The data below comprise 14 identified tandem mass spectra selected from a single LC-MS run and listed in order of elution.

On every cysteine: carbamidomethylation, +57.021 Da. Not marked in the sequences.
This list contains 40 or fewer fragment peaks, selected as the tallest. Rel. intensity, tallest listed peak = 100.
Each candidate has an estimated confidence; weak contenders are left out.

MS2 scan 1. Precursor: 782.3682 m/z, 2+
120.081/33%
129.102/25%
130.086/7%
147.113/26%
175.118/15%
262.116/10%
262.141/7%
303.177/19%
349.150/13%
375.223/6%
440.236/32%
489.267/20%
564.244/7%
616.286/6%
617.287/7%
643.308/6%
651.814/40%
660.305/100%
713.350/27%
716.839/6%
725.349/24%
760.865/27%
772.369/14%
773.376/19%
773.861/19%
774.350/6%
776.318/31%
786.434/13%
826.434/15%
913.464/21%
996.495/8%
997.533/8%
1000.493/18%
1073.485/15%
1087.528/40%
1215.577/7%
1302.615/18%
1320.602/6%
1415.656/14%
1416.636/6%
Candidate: [Carbamyl]-AFSQSSSLCIHQR [very strong, 99%]
Peak annotations:
y11++	651.81
y9	1087.53
imm F	120.08
y3	440.24
y5	713.35
y12++	725.35
y7	913.46
prec-NH3++	773.86
y2	303.18
y11	1302.62
y8	1000.49
y6	826.43
y1	175.12
b3	349.15
b2	262.12
y10	1215.58
b5	564.24
y12-NH3++	716.84

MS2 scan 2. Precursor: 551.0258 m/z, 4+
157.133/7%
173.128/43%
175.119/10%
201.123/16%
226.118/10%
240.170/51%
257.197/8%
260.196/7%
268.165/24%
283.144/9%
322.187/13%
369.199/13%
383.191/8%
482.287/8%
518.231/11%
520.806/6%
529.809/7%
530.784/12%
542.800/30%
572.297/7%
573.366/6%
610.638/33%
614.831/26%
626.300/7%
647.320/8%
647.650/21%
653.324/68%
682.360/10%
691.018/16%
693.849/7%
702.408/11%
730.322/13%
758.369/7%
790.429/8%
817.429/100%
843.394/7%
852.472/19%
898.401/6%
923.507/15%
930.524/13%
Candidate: [Carbamyl]-SLQDASRGDPAHAGLAELGHR [very strong, 99%]
Peak annotations:
y19+++	653.32
y18+++	610.64
y12++	614.83
y8	852.47
y20+++	691.02
y9	923.51
y3	369.20
y10++	530.78
y1	175.12
b2-H2O	226.12
y6	682.36
y4	482.29
y17+++	572.30

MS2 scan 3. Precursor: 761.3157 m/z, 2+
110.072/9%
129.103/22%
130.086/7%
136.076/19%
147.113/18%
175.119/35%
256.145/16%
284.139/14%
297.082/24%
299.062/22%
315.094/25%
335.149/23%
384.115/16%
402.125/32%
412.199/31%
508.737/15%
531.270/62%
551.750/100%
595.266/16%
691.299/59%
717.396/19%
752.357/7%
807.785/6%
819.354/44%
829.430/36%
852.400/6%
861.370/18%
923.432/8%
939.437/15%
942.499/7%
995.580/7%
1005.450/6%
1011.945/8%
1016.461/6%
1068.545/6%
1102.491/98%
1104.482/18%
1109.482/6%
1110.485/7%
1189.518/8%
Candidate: [Carbamyl]-DSSSPWQCPVCR [very strong, 99%]
Peak annotations:
y8++	551.75
y8	1102.49
y4	531.27
y5	691.30
y6	819.35
y1	175.12
b4-H2O	402.13
PWQ internal	412.20
b3-H2O	315.09
y2	335.15
y9++	595.27
PW-CO internal	256.15
PW internal	284.14
y9	1189.52
y7	1005.45

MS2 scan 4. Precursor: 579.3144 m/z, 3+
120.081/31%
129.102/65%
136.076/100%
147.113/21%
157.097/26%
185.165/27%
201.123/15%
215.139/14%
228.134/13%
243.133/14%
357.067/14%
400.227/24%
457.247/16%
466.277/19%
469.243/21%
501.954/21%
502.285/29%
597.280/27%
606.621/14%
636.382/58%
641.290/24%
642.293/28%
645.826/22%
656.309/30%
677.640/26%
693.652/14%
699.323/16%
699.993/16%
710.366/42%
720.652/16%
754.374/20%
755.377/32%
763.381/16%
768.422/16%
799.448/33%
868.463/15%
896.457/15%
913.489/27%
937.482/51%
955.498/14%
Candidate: MTHNLLLNYGLYRK [very strong, 99%]
Peak annotations:
imm Y	136.08
y1-H2O	129.10
y5	636.38
b8	937.48
b6	710.37
y6	799.45
y12+++ iso1	502.29
b5	597.28
y7	913.49
y6++	400.23
y1	147.11
b8++	469.24
y12+++	501.95
y3	466.28
y7++	457.25
y7-NH3	896.46
prec++	868.46
NL internal	228.13

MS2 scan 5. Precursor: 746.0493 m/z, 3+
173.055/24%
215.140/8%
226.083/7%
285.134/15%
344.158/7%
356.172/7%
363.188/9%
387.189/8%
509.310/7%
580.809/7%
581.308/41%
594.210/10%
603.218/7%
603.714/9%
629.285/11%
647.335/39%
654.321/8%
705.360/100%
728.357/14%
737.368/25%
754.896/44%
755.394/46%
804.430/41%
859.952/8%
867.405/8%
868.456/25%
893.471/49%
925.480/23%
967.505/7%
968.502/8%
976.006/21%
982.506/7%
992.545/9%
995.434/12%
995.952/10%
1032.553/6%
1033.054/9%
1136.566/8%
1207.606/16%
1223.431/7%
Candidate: [Carbamyl]-EITNQVVPQERQPEAELGR [strong, 90%]
Peak annotations:
y12++	705.36
y13++ iso1	755.39
y13++	754.90
y14++	804.43
y15++	868.46
b1	173.06
y16++	925.48
y17++	976.01
b6	728.36
b5	629.29
y18++ iso1	1033.05
IT internal	215.14
b3	387.19
y15-NH3++	859.95
TNQ internal	344.16
y18++	1032.55

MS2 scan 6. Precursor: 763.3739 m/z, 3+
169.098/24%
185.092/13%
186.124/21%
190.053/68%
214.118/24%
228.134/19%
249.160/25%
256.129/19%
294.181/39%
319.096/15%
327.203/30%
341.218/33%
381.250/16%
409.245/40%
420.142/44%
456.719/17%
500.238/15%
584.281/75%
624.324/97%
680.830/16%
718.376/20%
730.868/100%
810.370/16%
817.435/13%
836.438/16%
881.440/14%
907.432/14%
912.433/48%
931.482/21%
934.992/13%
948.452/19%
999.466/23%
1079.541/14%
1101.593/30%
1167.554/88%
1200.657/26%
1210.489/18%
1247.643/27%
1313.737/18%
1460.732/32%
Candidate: [Acetyl]-M[Oxidation]ETPTPLPPVPASPTCNPAPR [strong, 90%]
Peak annotations:
y14++	730.87
y11	1167.55
y11++	584.28
b1	190.05
y8	912.43
b3	420.14
PTPL internal	409.25
PPV internal	294.18
y14	1460.73
PA internal	169.10
y9	999.47
PAS internal	256.13
y8++	456.72
b7-H2O	810.37
b2	319.10
y9++	500.24
b8-H2O	907.43
SP internal	185.09
y18++	934.99

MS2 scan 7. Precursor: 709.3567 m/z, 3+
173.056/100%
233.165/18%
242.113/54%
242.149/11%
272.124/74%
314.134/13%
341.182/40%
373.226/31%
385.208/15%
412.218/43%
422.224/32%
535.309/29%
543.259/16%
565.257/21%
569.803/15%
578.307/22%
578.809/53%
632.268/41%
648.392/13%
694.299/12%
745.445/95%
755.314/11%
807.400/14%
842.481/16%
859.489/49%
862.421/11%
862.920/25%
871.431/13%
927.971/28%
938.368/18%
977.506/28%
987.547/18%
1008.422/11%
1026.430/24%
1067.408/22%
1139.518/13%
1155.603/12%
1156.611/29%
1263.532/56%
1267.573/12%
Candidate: [Carbamyl]-EVLQCHESLQNPLLSTSK [very strong, 99%]
Peak annotations:
b1	173.06
y7	745.45
b2	272.12
y8	859.49
y4	422.22
y7++	373.23
y5	535.31
y17++	977.51
y16++	927.97
y15-NH3++	862.92
b8	1026.43
y9	987.55
b3	385.21
y14++	807.40
b9	1139.52
y15++	871.43
y6	648.39
b10	1267.57
y15-H2O++	862.42
b8-H2O	1008.42
LQ internal	242.15

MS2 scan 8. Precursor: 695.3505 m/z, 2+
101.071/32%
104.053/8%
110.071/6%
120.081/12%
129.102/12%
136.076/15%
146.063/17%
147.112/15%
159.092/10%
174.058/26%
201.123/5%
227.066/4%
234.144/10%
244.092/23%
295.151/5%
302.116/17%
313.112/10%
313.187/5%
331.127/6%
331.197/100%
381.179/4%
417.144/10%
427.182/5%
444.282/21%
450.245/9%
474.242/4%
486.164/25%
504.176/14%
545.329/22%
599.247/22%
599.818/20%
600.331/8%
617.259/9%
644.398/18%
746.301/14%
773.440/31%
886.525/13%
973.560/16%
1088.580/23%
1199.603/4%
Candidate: [Acetyl]-MQDSLEVTLPSK [very strong, 99%]
Peak annotations:
y3	331.20
imm Q	101.07
y7	773.44
b1	174.06
b4-H2O	486.16
QD internal	244.09
y10	1088.58
b5-H2O	599.25
y5	545.33
y4	444.28
y11-H2O++	599.82
y6	644.40
a1	146.06
b2	302.12
y9	973.56
y1	147.11
b4	504.18
b6	746.30
y8	886.53
y1-H2O	129.10
y2	234.14
QDS-H2O internal	313.11
b3	417.14
b5	617.26
imm M	104.05
QDS internal	331.13
y3-H2O	313.19
SL internal	201.12

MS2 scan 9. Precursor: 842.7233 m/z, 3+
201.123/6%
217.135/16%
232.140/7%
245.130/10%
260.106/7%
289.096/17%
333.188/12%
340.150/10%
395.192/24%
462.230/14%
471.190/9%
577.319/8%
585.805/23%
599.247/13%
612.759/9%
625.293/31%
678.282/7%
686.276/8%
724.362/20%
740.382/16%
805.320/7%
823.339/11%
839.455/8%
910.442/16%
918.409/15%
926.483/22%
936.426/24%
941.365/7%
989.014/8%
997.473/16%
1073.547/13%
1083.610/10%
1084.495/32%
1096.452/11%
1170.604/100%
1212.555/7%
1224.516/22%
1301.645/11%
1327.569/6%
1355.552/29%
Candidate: EVYRCDICQMPFSVYSTLEK picked at isotope +1 [strong, 90%]
Peak annotations:
y10	1170.60
b10	1355.55
b7	936.43
y10++	585.81
y8	926.48
b9	1224.52
CQ internal	289.10
PF-CO internal	217.14
y6	740.38
b7-H2O	918.41
y9	1073.55
y11	1301.65
b6	823.34
b8	1096.45
PF internal	245.13
b9++	612.76
y5	577.32
y7	839.46
b10++	678.28
QM internal	260.11
a2	201.12

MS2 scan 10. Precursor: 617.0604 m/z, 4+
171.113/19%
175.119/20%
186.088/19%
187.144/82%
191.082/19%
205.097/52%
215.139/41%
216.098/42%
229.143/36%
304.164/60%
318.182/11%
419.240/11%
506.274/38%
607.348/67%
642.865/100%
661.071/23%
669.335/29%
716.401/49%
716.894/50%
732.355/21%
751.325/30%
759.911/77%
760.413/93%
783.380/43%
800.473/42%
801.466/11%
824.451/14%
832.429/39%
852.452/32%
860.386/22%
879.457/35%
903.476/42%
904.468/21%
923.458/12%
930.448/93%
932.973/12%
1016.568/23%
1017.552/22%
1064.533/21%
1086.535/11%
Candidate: TLGCGLCGQSFAGAYDLLLHRR [strong, 90%]
Peak annotations:
y11++	642.87
y13++ iso1	760.41
a2	187.14
y13++	759.91
y10++	607.35
y12++	716.40
b2	215.14
y15++	852.45
y1	175.12
y16-H2O++	923.46

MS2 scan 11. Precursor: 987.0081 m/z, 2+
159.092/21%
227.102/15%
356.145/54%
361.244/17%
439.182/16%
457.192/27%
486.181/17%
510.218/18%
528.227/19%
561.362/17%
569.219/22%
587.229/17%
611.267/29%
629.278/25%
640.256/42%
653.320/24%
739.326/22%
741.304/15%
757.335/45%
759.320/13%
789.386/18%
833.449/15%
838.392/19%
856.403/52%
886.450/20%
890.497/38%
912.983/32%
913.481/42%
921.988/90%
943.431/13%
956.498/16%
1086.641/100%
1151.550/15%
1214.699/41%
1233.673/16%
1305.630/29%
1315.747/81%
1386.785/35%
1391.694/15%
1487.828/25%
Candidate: [Carbamyl]-SPEETATQVPSLESLTLK [strong, 90%]
Peak annotations:
y10	1086.64
y17++	921.99
y12	1315.75
PEE internal	356.15
b6-H2O	640.26
y17-NH3++	913.48
y11	1214.70
y13	1386.79
y17-H2O++	912.98
PEET internal	457.19
PEETAT internal	629.28
y14	1487.83
b5-H2O	569.22
PEETA internal	528.23
b5	587.23
y5	561.36
b4	486.18
y3	361.24
PE internal	227.10
b7-H2O	741.30
b7	759.32

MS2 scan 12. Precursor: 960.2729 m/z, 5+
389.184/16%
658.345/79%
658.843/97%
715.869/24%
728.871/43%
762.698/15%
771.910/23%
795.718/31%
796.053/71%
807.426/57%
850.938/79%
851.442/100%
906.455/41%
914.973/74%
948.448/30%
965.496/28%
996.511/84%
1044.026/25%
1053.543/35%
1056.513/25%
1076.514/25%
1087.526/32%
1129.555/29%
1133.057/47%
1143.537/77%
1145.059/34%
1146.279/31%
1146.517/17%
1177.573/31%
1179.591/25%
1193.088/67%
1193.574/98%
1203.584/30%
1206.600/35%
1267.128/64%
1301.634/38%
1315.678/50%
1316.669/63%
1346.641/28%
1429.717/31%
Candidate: TFTSQHFVQTPNKPDVTNENVFCIYQSAINPPHYELIYQR picked at isotope +1 [strong, 90%]
Peak annotations:
y14++ iso1	851.44
b31+++	1193.57
y10++ iso1	658.84
y16++	996.51
y14++	850.94
y10++	658.35
b20++	1143.54
y15++	914.97
b21+++ iso1	796.05
b21++	1193.09
y33+++	1316.67
y13++	807.43
y10	1315.68
y18++	1133.06
y15-NH3++	906.46
y19++	1206.60
b21+++	795.72
y11	1429.72
b10	1177.57
b8	948.45
b23++	1346.64
b9	1076.51
y17-H2O++	1044.03
y12++	771.91
b20+++	762.70

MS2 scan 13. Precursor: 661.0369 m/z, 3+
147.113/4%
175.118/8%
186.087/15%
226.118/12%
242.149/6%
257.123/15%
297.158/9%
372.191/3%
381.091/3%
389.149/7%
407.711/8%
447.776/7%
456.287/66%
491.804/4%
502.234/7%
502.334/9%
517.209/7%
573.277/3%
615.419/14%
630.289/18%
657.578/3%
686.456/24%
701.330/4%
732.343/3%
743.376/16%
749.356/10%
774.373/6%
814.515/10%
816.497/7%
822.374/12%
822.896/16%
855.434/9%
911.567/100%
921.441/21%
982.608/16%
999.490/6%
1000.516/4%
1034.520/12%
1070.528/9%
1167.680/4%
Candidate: IQDCLLAGQAPQALTLLR [very strong, 99%]
Peak annotations:
y8	911.57
y8++	456.29
y6	686.46
b5	630.29
b6	743.38
y9	982.61
AGQ internal	257.12
GQ internal	186.09
y5	615.42
PQ internal	226.12
y7	814.52
y4	502.33
b10	1070.53
y1	175.12
y8-NH3++	447.78
DCL internal	389.15
DCLL internal	502.23
b4	517.21
b9	999.49
b2	242.15
y11	1167.68
y9++	491.80

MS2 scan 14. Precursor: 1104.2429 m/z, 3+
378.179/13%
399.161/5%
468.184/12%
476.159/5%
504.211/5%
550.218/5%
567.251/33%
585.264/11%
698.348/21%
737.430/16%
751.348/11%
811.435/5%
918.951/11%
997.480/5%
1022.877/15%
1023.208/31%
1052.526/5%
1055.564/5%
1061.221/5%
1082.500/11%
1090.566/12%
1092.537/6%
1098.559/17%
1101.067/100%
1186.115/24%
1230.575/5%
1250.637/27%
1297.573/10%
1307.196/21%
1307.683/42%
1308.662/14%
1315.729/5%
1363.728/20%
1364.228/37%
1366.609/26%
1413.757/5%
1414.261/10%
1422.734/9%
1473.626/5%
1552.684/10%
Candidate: [Carbamyl]-SNPGSVIIEGLPPGIPFRKPCTFGSQNLER [strong, 90%]
Peak annotations:
y19++	1101.07
y24++ iso1	1364.23
b6-H2O	567.25
y28+++ iso1	1023.21
y22++	1250.64
y21++	1186.12
b7	698.35
y23++	1307.20
y24++	1363.73
prec-NH3+++	1098.56
y28+++	1022.88
b5-H2O	468.18
y15++	918.95
b6	585.26
y19-NH3++	1092.54
b4	399.16
y18++	1052.53
b8	811.44
b10	997.48

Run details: This one is from Homo sapiens. The sample: strain: U2OS; treatment: untreated; time: 0 h; extract: His10-SUMO-2 conjugate purification (denaturing). Proteins were digested with trypsin. These are HCD spectra.